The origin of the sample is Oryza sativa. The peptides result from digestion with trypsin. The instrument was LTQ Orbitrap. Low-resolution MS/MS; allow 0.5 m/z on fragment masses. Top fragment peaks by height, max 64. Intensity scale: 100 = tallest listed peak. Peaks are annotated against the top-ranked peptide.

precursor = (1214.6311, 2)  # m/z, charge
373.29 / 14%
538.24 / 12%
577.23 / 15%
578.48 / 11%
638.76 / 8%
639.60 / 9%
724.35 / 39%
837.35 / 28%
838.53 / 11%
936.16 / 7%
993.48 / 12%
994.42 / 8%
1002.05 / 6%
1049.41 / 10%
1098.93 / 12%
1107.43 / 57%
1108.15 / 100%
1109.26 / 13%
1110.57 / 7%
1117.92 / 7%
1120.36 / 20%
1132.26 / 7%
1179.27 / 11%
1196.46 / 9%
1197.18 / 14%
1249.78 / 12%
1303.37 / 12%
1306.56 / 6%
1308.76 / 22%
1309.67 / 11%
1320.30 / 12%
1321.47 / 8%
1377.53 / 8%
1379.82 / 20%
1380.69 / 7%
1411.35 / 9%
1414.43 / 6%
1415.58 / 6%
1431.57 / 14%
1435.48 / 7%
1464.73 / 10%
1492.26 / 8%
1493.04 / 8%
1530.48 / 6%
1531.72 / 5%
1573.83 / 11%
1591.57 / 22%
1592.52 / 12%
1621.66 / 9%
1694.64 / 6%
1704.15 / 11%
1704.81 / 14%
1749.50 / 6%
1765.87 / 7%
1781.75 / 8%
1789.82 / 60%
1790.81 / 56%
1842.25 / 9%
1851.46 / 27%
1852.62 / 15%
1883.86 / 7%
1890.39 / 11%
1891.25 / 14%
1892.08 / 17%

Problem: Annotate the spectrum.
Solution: 373.29 -> y3 +PTR; 577.23 -> y5 +GF; 724.35 -> y6 +F; 837.35 -> y7 +I; 993.48 -> y9 +GV; 1308.76 -> y12 +EAD; 1379.82 -> y13 +A; 1621.66 -> y15 +EL; 1789.82 -> y17 +PA; 1107.43 -> y21^2; 538.24 -> b5; 1049.41 -> b10; 1120.36 -> b11 +A; 1249.78 -> b12 +E; 1435.48 -> b14 +AD; 1591.57 -> b16 +GV; 1704.81 -> b17 +I; 1573.83 -> b16-H2O; 1464.73 -> a15; 838.53 -> y7 isotope; 994.42 -> y9 isotope; 1309.67 -> y12 isotope; 1380.69 -> y13 isotope; 1592.52 -> b16 isotope; 1790.81 -> y17 isotope

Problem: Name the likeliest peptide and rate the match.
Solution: DVPIITPAELAEADGVIFGFPTR
Confidence in the match: confident
Not ruled out: none in contention

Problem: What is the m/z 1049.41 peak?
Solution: The signal at m/z 1049.41 is annotated b10: the first 10 residues (DVPIITPAEL), charge 1+.

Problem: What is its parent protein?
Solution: NAD(P)H dehydrogenase (quinone) (Os08g0139200, B9FZ00), residues 59 to 81.